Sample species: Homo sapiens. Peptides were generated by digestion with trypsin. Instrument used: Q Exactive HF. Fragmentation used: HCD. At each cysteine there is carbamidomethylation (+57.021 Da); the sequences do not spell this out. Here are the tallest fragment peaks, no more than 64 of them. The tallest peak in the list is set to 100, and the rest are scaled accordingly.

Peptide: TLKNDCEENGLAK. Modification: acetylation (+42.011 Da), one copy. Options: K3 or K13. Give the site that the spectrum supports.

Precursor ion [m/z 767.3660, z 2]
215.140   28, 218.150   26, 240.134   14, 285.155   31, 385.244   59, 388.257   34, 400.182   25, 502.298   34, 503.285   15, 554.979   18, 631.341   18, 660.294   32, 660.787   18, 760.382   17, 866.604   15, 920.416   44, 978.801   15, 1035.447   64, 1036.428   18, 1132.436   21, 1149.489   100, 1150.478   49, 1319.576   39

Modification site K3, peptide TLK[+42.0106]NDCEENGLAK. K3 accounts for b3 at 385.244, y9 at 1035.447 and y10 at 1149.489, which K13 cannot do.

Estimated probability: 0.99
Peak identities:
* 1149.489 = y10
* 1035.447 = y9
* 385.244 = b3
* 920.416 = y8
* 1319.576 = y11
* 502.298 = y5
* 388.257 = y4
* 660.294 = y11^2+
* 285.155 = internal K[+42.0106]N
* 215.140 = b2
* 218.150 = y2
* 400.182 = internal K[+42.0106]ND
* 631.341 = y6
* 760.382 = y7